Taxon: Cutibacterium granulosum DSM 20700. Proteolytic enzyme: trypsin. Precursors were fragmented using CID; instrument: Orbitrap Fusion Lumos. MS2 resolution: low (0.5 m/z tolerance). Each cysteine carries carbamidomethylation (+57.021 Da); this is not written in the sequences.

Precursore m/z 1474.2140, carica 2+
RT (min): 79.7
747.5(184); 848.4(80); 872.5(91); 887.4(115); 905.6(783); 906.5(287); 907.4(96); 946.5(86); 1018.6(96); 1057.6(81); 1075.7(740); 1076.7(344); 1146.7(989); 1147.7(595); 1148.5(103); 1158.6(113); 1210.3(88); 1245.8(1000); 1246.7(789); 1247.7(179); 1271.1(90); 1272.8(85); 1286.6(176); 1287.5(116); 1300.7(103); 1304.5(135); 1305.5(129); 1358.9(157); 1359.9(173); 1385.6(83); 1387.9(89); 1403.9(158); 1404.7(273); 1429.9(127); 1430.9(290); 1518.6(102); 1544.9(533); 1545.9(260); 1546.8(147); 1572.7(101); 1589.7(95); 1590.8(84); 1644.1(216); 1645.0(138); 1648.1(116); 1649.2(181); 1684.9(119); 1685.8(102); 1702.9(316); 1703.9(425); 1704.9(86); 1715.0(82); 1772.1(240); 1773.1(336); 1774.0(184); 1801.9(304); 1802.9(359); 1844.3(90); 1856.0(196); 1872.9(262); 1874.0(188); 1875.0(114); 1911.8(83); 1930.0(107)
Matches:
1. TGEEIWDDTEGAVDAIVAGIGTGGTISGAGK - 0.90
Modifications: none
Calculated monoisotopic mass: 2946.4094 Da
Precursor mass error: +1.4 ppm
Bond coverage: 14 of 30
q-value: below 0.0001
Species: Cutibacterium granulosum
Order not shown by the fragments: T1-D8, T9-E10, G23-K31
Peaks accounted for:
m/z 747.5: y9
m/z 848.4: y10
m/z 905.6: y11
m/z 906.5: y11 isotope
m/z 946.5: b8
m/z 1018.6: y12
m/z 1057.6: y13-H2O
m/z 1075.7: y13
m/z 1076.7: y13 isotope
m/z 1146.7: y14
m/z 1147.7: y14 isotope
m/z 1158.6: b10-H2O
m/z 1245.8: y15
m/z 1246.7: y15 isotope
m/z 1286.6: b12-H2O
m/z 1287.5: b12-H2O isotope
m/z 1304.5: b12
m/z 1305.5: b12 isotope
m/z 1358.9: y16
m/z 1385.6: b13-H2O
m/z 1429.9: y17
m/z 1518.6: b14
m/z 1544.9: y18
m/z 1545.9: y18 isotope
m/z 1589.7: b15
m/z 1590.8: b15 isotope
m/z 1644.1: y19
m/z 1645.0: y19 isotope
m/z 1684.9: b16-H2O
m/z 1685.8: b16-H2O isotope
m/z 1702.9: b16
m/z 1715.0: y20
m/z 1772.1: y21
m/z 1801.9: b17
m/z 1802.9: b17 isotope
m/z 1872.9: b18
m/z 1874.0: b18 isotope
m/z 1930.0: b19